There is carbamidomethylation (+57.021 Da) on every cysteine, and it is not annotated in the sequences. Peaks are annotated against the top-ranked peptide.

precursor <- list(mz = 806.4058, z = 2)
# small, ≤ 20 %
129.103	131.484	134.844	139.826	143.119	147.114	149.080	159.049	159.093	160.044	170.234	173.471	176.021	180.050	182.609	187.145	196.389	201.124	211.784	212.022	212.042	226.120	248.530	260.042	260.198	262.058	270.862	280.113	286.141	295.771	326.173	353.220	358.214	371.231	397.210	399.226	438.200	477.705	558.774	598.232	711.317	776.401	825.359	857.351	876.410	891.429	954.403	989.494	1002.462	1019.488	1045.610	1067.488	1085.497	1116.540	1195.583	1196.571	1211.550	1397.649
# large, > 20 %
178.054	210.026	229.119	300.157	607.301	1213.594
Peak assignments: 147.114: y1 +K, 260.198: y2 +I, 776.401: y6, 891.429: y7 +D, 1019.488: y8 +Q, 1116.540: y9 +P, 558.774: y9^2+, 1213.594: y10 +P, 607.301: y10^2+, 229.119: b2 +ID, 300.157: b3 +A, 399.226: b4 +V, 129.103: y1-18, 371.231: y3-18, 1002.462: y8-17, 1195.583: y10-18, 1196.571: y10-17, 201.124: a2, 226.120: int. PQ, 286.141: int. DAV, 438.200: int. PPQD, 598.232: int. PPQDC, 711.317: int. PPQDCL
Candidate peptides:
1) IDAVPPQDCLNEIK - near certain
Formula: C69H114N18O24S
Monoisotopic mass: 1610.7974 Da
Bond coverage: 9 of 13
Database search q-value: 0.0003
Protein match: D-3-phosphoglycerate dehydrogenase (serA, Q1PZY1)
Location: 509-522
Protein's organism: Kuenenia stuttgartiensis
Precursor neutral mass: 1610.797 Da
Peptide ends: one end was not made by the enzyme
Order taken from the database: I1-D2, C9-E12

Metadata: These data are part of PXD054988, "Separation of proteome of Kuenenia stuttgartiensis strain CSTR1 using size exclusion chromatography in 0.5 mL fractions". The sample was prepared from Candidatus Kuenenia stuttgartensis. The sample: run type: fraction series; strain: CSTR1; material: cell extract; extract: size exclusion fraction F17 (0.5 mL); fraction: F17. Digestion: trypsin. MS/MS on Orbitrap Fusion, fragmentation by HCD.